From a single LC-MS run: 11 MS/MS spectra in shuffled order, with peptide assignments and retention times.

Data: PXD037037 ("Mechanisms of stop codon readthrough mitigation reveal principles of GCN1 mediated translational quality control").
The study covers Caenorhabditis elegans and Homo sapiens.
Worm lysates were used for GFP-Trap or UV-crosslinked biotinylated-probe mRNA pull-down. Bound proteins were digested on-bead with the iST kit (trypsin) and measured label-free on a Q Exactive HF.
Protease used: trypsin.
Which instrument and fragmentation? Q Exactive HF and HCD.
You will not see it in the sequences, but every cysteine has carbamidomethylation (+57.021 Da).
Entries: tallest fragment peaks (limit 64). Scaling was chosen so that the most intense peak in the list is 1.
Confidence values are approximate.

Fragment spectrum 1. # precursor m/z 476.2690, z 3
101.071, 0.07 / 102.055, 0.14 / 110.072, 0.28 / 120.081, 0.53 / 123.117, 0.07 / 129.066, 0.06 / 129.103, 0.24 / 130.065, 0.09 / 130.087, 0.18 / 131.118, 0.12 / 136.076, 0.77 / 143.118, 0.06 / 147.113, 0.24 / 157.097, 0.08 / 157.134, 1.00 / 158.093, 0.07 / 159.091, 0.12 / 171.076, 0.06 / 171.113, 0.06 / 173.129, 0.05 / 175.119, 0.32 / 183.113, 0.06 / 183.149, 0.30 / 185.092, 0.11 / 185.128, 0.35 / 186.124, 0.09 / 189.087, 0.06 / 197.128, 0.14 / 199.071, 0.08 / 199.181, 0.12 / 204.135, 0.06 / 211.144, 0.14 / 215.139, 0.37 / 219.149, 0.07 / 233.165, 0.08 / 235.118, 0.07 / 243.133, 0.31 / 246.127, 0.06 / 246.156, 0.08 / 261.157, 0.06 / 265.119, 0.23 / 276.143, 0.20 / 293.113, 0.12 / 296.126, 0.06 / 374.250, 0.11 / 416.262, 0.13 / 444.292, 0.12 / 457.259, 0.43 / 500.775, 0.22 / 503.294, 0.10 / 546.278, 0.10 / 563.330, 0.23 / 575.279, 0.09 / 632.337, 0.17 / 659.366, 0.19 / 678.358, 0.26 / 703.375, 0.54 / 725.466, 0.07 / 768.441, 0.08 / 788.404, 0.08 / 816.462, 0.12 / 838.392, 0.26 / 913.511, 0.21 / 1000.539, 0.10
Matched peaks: y1 +K (147.11), y3 +AR (374.25), y4 +E (503.29), y5 +E (632.34), y6 +A (703.38), y7 +I (816.46), y8 +P (913.51), y8^2 (457.26), y9 +S (1000.54), y9^2 (500.78), b2 +AL (185.13), y1-H2O (129.10), y1-NH3 (130.09), a2 (157.13), imm E (102.06)
Best candidate: ALLESPIAEEARK
Est. probability: 99%
tR = 77.8 min

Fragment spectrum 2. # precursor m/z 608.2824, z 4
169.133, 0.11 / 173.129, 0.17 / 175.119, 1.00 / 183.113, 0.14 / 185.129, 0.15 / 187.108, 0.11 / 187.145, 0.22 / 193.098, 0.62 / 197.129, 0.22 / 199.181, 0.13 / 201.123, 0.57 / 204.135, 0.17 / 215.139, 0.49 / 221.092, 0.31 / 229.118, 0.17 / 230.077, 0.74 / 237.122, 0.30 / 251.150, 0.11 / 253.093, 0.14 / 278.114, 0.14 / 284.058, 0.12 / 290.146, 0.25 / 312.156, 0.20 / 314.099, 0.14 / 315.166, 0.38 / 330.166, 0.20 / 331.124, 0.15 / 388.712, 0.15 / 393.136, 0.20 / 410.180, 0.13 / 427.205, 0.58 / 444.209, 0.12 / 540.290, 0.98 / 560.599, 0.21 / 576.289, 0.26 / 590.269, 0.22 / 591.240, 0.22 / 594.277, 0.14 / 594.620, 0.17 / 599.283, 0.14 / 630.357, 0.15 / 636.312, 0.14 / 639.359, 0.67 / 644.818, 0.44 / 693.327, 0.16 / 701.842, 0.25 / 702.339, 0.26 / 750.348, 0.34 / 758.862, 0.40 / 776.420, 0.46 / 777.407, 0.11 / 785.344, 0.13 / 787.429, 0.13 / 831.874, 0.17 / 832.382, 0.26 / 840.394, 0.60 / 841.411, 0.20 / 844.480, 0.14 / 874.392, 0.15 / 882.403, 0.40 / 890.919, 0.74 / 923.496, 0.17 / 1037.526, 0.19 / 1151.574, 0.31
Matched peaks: y1 +R (175.12), y2 +D (290.15), y3 +H (427.21), y4 +L (540.29), y5 +V (639.36), y6 +H (776.42), y6^2 (388.71), y8 +NF (1037.53), y9 +N (1151.57), y9^2 (576.29), y10^2 +H (644.82), y11^2 +N (701.84), y12^2 +N (758.86), y13^2 +Y (840.39), y13^3 (560.60), y14^2 +T (890.92), y14^3 (594.28), y3-NH3 (410.18), y10-NH3^2 (636.31), y11-NH3^2 (693.33), y12-NH3^2 (750.35), y13-NH3^2 (831.87), y14-NH3^2 (882.40), internal-IT-CO (187.15), internal-GY-CO (193.10), internal-IT-H2O (197.13), internal-DI-CO (201.12), internal-IT (215.14), internal-GY (221.09), internal-DI (229.12), internal-GGD (230.08), internal-LH (251.15), internal-HD (253.09), internal-YN (278.11), internal-DIT-H2O (312.16), internal-DIT (330.17), y11^2 M+1 (702.34), y13-NH3^2 M+1 (832.38)
Best candidate: SGYGGDITYNNHNNFHVLHDR
Est. probability: 99%
tR = 68.4 min

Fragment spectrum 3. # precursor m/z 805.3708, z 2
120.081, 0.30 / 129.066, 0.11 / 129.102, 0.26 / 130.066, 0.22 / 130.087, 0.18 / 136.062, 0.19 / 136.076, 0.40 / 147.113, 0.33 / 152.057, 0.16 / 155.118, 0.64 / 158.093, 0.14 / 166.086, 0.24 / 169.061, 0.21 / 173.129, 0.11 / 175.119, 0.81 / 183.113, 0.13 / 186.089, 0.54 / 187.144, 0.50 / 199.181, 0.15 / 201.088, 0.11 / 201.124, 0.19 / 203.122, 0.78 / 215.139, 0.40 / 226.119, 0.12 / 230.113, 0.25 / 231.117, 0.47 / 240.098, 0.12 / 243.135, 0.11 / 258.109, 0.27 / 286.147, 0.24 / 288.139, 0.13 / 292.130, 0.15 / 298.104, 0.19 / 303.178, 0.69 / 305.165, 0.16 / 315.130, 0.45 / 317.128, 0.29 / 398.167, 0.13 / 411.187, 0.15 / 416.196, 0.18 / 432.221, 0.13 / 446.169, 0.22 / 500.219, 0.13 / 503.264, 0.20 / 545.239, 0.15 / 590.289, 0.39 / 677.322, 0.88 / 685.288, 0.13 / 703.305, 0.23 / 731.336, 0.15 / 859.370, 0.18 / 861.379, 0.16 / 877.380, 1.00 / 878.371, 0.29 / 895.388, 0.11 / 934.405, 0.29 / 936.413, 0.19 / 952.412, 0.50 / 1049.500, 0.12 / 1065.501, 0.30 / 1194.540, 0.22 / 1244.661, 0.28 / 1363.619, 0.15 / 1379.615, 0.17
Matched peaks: y1 +R (175.12), y2 +Q (303.18), y3 +E (432.22), y4 +A (503.26), y5 +S (590.29), y6 +S (677.32), y7 +W(+31.99) (895.39), y8 +G (952.41), y9 +L (1065.50), y10 +E (1194.54), y12 +GQ (1379.62), b2 +VM (231.12), b3 +G (288.14), b4 +Q (416.20), b5 +E (545.24), y1-NH3 (158.09), y2-NH3 (286.15), y7-H2O (877.38), y7-NH3 (878.37), y8-H2O (934.41), a2 (203.12), internal-GQ (186.09), internal-AE (201.09), internal-EL-CO (215.14), internal-QE-CO (230.11), internal-QE-H2O (240.10), internal-EL (243.14), internal-QE (258.11), internal-GQE (315.13), internal-MGQ (317.13), internal-MGQE (446.17)
Best candidate: VMGQELGW(+31.99)SSAEQR
Est. probability: 90%
tR = 84.5 min

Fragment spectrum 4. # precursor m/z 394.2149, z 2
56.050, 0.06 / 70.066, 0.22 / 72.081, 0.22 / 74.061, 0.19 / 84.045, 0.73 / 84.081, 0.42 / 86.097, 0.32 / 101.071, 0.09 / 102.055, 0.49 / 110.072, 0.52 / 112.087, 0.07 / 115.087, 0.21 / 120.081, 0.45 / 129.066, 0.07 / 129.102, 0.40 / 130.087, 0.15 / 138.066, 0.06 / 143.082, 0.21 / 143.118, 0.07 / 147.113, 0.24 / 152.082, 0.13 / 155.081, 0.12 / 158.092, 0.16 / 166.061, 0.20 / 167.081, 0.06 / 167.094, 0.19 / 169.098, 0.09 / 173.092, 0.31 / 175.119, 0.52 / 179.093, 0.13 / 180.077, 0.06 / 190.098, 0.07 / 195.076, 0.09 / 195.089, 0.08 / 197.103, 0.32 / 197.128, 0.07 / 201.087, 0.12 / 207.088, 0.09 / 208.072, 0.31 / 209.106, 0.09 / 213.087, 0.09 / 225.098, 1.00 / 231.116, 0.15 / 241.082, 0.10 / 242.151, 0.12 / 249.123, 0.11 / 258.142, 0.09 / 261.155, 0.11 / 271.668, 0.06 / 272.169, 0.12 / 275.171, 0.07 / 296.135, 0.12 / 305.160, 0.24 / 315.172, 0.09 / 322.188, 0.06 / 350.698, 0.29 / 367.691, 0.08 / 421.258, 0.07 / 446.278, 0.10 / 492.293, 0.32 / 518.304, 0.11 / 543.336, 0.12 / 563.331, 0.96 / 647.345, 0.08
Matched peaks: y1 +R (175.12), y2 +F (322.19), y3 +V (421.26), y4 +A (492.29), y5 +A (563.33), y6^2 +H (350.70), b2 +SH (225.10), b3 +A (296.14), y1-NH3 (158.09), y2-NH3 (305.16), b2-H2O (207.09), a2 (197.10), internal-AA-CO (115.09), internal-AA (143.08), internal-AAV (242.15), imm V (72.08), imm H (110.07), imm R-NH3 (112.09), imm F (120.08)
Best candidate: SHAAVFR
Est. probability: 99%
tR = 15.2 min

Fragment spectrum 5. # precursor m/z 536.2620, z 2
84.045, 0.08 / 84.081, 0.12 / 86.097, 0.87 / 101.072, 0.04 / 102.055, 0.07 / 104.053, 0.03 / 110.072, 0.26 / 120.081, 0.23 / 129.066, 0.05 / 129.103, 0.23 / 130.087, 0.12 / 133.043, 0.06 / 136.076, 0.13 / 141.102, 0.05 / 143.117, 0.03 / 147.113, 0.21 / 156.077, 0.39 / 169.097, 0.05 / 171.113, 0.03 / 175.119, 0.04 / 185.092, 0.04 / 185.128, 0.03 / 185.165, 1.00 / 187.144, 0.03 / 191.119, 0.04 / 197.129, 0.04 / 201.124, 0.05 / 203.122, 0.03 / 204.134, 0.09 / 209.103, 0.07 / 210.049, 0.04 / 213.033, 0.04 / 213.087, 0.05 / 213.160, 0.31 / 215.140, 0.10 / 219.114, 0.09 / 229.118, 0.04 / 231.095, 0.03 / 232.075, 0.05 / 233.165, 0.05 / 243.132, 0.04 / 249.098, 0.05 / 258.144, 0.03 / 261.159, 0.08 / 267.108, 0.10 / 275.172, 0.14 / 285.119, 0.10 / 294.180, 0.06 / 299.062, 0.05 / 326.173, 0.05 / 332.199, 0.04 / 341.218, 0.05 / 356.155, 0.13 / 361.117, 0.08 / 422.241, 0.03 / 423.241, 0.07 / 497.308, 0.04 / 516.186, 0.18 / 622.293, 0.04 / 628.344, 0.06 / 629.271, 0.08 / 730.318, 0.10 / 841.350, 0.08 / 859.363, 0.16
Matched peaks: y1 +H (156.08), y2 +E (285.12), y3 +A (356.16), y4 +C (516.19), y5 +L (629.27), y6 +T (730.32), y7 +E (859.36), b2 +LV (213.16), y2-H2O (267.11), y7-H2O (841.35), a2 (185.17), internal-TL-CO (187.14), internal-TL-H2O (197.13), internal-VE-CO (201.12), internal-ET-H2O (213.09), internal-TL (215.14), internal-VE (229.12), internal-ET (231.10), internal-CA (232.08), internal-CAE (361.12), imm E-H2O (84.05), imm L/I (86.10), imm E (102.06), imm H (110.07), imm C(cam) (133.04)
Best candidate: LVETLCAEH
Est. probability: 99%
tR = 55.4 min

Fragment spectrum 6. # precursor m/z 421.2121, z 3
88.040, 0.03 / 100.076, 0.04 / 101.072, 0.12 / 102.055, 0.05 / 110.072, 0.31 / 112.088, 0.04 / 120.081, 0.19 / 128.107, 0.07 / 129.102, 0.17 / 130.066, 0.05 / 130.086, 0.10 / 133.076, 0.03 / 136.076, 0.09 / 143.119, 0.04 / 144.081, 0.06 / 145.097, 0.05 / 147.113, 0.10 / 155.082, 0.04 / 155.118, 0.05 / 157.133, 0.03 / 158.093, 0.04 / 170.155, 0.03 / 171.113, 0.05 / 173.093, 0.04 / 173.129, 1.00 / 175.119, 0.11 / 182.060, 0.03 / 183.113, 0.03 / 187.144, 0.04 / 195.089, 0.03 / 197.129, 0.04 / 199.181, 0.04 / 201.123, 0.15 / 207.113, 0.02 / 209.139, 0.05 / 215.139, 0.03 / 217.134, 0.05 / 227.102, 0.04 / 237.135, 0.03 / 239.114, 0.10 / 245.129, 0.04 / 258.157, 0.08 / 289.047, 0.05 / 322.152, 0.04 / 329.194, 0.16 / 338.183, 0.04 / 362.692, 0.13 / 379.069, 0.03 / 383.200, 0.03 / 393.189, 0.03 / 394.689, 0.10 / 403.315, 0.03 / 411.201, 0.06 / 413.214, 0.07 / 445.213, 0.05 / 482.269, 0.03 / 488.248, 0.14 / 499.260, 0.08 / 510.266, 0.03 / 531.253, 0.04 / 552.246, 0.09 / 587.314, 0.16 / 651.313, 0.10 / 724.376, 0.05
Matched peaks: y1 +R (175.12), y2 +M(+15.99) (322.15), y4 +TE (552.25), y5 +V (651.31), y6^2 +H (394.69), y7^2 +T (445.21), y9^2 +AT (531.25), b2 +TV (201.12), y1-NH3 (158.09), y2-CH4SO (258.16), y4-CH4SO (488.25), y5-CH4SO (587.31), y6-CH4SO (724.38), y6-CH4SO^2 (362.69), y7-CH4SO^2 (413.21), y9-CH4SO^2 (499.26), b2-H2O (183.11), a2 (173.13), internal-THV (338.18), internal-ATTH (411.20), imm E (102.06), imm H (110.07), imm R-NH3 (112.09)
Best candidate: TVATTHVTEM(+15.99)R
Est. probability: 99%
tR = 134.7 min

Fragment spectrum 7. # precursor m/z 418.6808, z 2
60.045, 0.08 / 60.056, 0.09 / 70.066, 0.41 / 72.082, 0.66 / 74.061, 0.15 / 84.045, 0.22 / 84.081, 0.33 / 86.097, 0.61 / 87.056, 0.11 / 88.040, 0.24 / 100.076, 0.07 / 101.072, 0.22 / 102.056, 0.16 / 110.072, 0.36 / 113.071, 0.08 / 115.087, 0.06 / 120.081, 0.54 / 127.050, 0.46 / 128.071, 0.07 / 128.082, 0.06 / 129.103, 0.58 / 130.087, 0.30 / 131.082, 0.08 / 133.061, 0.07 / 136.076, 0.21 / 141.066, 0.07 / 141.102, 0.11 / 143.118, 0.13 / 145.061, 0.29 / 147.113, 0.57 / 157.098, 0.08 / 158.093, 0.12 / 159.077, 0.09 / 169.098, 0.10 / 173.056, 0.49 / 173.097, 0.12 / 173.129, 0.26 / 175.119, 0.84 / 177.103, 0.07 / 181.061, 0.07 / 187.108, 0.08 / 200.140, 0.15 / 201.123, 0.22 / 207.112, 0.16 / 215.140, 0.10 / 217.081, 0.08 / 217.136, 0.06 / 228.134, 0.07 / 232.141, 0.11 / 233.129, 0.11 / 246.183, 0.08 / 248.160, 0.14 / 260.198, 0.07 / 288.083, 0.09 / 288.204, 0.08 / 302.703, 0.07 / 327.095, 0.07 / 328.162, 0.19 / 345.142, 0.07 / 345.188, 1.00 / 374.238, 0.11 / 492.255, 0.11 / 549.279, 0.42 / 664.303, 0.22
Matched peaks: y1 +R (175.12), y2 +G (232.14), y3 +P(+15.99) (345.19), y4 +F (492.26), y5 +G (549.28), y6 +D (664.30), b2 +GD (173.06), b3 +D (288.08), y1-NH3 (158.09), y3-NH3 (328.16), b4-H2O (327.10), a2 (145.06), imm P (70.07), imm D (88.04), imm F (120.08)
Best candidate: GDDGFP(+15.99)GR
Est. probability: 90%
tR = 21.0 min

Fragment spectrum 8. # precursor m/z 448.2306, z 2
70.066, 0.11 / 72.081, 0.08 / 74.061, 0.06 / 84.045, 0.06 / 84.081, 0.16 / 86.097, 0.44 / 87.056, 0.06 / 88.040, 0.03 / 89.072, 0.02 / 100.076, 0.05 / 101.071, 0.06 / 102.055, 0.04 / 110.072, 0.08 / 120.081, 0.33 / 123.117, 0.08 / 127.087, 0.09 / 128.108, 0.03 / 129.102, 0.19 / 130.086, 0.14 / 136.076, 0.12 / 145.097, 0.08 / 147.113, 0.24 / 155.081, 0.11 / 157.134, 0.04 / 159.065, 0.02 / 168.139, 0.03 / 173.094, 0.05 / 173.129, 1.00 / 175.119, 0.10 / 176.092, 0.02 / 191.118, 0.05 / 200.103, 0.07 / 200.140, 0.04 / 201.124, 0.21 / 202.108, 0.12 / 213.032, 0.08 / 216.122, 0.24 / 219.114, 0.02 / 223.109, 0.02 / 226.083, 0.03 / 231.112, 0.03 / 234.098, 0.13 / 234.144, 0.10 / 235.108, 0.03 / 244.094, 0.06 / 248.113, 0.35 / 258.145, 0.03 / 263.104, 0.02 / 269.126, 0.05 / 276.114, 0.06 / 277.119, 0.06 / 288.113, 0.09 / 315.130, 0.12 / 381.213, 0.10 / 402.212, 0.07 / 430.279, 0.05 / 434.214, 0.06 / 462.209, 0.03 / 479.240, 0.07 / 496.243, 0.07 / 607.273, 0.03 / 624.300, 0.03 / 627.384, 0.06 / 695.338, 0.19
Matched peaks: y1 +K (147.11), y2 +S (234.14), y3 +F (381.21), y4 +D (496.24), y5 +Q (624.30), y6 +A (695.34), b2 +SL (201.12), y1-H2O (129.10), y1-NH3 (130.09), y5-NH3 (607.27), a2 (173.13), internal-AQ (200.10), internal-FS (235.11), internal-QD (244.09), internal-DF (263.10), internal-AQD (315.13), imm Q-NH3 (84.05), imm K-NH3 (84.08), imm L/I (86.10), imm D (88.04), imm Q (101.07), imm F (120.08)
Best candidate: SLAQDFSK
Est. probability: 99%
tR = 47.8 min

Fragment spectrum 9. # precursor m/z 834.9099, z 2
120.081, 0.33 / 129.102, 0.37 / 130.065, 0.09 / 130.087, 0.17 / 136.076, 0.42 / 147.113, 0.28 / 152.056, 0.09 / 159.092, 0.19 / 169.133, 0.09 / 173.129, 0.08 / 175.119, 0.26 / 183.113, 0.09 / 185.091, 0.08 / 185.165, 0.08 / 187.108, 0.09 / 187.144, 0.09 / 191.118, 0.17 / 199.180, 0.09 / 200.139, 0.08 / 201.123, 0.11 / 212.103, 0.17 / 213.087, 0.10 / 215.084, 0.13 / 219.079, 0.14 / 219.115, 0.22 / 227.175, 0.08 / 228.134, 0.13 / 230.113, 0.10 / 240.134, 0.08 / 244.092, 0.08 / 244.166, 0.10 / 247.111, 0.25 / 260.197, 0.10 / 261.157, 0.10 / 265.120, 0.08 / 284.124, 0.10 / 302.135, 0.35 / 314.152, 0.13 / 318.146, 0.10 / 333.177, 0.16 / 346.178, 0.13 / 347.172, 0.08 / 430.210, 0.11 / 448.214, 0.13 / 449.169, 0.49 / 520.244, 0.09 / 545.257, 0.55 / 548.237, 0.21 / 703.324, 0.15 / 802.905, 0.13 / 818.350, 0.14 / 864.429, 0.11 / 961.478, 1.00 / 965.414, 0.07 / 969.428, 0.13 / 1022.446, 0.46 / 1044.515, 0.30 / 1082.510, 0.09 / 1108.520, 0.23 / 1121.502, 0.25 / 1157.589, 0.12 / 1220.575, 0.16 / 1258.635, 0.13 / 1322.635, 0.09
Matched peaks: y1 +R (175.12), y7 (864.43), y8 +P (961.48), y9 +M(+15.99) (1108.52), y11 +TL (1322.64), b2 +AF (219.12), b3 +Q (347.17), b4 +T (448.21), y9-CH4SO (1044.52), b4-H2O (430.21), a2 (191.12), prec-CH4SO^2 (802.91), imm F (120.08)
Best candidate: AFQTLM(+15.99)PTSCQ(+0.98)VIR
Est. probability: 90%
tR = 103.6 min

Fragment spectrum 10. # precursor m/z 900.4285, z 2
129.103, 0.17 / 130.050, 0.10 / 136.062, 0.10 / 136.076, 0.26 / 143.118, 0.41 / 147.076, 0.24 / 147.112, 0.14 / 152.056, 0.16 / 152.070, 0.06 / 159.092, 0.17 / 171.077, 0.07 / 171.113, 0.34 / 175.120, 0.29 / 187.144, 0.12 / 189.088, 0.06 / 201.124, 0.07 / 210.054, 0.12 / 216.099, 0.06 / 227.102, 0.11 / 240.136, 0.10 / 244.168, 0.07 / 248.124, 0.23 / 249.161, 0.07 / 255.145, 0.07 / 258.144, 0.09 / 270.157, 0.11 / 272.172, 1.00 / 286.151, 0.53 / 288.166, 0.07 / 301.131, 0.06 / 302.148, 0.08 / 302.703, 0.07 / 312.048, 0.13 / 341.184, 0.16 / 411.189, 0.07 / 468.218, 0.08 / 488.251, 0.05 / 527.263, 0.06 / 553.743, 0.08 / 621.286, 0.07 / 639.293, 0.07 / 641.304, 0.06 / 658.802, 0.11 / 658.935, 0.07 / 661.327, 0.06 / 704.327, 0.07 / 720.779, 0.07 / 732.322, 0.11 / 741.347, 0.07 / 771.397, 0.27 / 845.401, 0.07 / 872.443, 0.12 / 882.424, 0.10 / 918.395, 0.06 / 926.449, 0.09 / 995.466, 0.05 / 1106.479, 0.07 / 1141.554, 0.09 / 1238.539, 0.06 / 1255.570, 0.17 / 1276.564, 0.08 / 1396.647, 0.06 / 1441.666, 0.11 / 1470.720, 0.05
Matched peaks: y1 +Q (147.08), y2 +T (248.12), y3 +Y (411.19), y5 +HI (661.33), y8 +GHA (926.45), y10 +SQ (1141.55), y11 +N (1255.57), y12 +W (1441.67), b2 +GI (171.11), b3 +S (258.14), b12 (1276.56), y1-NH3 (130.05), y11-NH3 (1238.54), b3-H2O (240.14), b4-H2O (341.18), b5-H2O (527.26), b6-H2O (641.30), a2 (143.12), internal-ISTW (488.25), imm Y (136.08), imm W (159.09)
Best candidate: GISTWNSQGHAHIYTQ
Est. probability: 99%
tR = 66.4 min

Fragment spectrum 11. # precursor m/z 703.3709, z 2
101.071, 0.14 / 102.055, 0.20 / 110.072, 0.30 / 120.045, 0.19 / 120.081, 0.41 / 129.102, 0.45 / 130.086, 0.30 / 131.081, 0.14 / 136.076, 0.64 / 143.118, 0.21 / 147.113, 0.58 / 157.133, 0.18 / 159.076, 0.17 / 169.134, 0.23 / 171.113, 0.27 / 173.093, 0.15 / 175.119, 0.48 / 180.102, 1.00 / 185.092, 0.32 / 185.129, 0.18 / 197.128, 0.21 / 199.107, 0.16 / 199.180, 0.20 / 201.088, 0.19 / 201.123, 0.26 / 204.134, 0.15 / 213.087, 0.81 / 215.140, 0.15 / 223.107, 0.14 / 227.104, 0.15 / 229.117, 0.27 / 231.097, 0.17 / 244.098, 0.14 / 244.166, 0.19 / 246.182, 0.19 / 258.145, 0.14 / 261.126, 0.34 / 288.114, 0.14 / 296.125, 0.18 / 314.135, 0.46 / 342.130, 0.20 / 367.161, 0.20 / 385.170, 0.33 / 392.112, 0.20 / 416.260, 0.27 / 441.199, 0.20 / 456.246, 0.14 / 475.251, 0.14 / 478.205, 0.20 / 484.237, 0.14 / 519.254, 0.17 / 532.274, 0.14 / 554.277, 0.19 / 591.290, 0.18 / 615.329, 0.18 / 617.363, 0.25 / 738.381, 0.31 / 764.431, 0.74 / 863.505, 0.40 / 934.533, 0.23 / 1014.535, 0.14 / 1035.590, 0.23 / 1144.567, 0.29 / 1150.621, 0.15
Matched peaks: y1 +K (147.11), y2 +V (246.18), y6 (617.36), y7 +F (764.43), y8 +V (863.51), y9 +A (934.53), y10 +T (1035.59), y11 +D (1150.62), b2 +AS (159.08), y1-H2O (129.10), y1-NH3 (130.09), y12-H2O^2 (615.33), a2 (131.08), internal-PDT-H2O (296.13), internal-PDT (314.14), internal-PDTA (385.17), imm F (120.08)
Best candidate: ASPDTAVFSNAVVK
Est. probability: 99%
tR = 93.7 min